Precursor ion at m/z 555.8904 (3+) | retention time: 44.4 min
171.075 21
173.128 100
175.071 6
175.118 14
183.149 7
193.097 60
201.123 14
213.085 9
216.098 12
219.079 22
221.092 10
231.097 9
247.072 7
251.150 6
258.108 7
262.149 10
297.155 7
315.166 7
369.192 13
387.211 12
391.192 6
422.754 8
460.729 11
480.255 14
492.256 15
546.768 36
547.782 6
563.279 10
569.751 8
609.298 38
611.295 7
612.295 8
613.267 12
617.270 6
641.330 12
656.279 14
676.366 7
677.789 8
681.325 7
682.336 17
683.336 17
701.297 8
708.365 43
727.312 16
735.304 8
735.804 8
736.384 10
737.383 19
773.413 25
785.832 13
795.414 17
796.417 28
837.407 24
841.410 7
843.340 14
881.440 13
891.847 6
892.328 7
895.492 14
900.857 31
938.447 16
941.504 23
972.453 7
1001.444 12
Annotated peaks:
| m/z | ion |
|---|---|
| 219.079 | a2 |
| 701.297 | y6 |
| 247.072 | b2 |
| 315.166 | y3-H2O |
| 972.453 | y9 |
| 617.270 | y11(2+) |
Interpretation: DMADTC[Carbamidomethyl]GTIC[Carbamidomethyl]HAADK (possible, 55%)
Measured neutral mass: 1664.649 Da

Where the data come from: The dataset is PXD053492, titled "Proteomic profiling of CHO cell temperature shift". The sample was taken from Cricetulus griseus. Conditions of this sample: strain: CHO-K1 (monoclonal antibody producing); material: cells; medium: SFM-II; treatment: temperature shift to 31 °C. Protein cleavage by trypsin. Fragmentation: HCD; instrument: Orbitrap Eclipse.